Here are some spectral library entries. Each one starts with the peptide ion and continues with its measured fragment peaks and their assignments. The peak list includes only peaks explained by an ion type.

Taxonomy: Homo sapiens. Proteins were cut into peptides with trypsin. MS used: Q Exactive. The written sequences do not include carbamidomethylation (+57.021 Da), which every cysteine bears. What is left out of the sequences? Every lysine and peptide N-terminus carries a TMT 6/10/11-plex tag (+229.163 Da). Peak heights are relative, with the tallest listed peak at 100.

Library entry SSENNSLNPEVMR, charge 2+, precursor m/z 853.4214
230.170:100 = tag ion
175.119:63 = y1
227.102:34 = int. PE
848.394:28 = b6
631.324:21 = y5
317.202:20 = b1
405.227:18 = y3
647.319:17 = b4
533.275:16 = b3
289.207:15 = a1
1075.521:15 = b8
326.170:14 = int. PEV
158.092:13 = y1-NH3
820.402:12 = a6
961.482:12 = b7
199.107:11 = int. PE-CO
761.360:11 = b5
945.478:10 = y8
212.103:10 = int. NP
830.382:10 = b6-H2O
733.369:10 = a5
404.234:9 = b2
1173.572:9 = y10
376.239:8 = a2
933.476:8 = a7
289.132:7 = y2-NH3
614.296:7 = y5-NH3
112.086:7 = R-NH3 immonium
1156.551:7 = y10-NH3
728.339:7 = y6-NH3
587.284:5 = y10²⁺
Estimated confidence: confident

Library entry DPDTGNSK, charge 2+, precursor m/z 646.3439
230.170:100 = tag ion
345.197:55 = b1
947.497:29 = y7
376.275:24 = y1
557.276:17 = b3
735.418:17 = y5
463.307:9 = y2
634.371:7 = y4
317.202:6 = a1
577.350:5 = y3
829.388:4 = b6
850.447:3 = y6
833.418:3 = y6-NH3
801.393:3 = a6
929.489:2 = y7-H2O
717.405:2 = y5-H2O
Estimated confidence: probable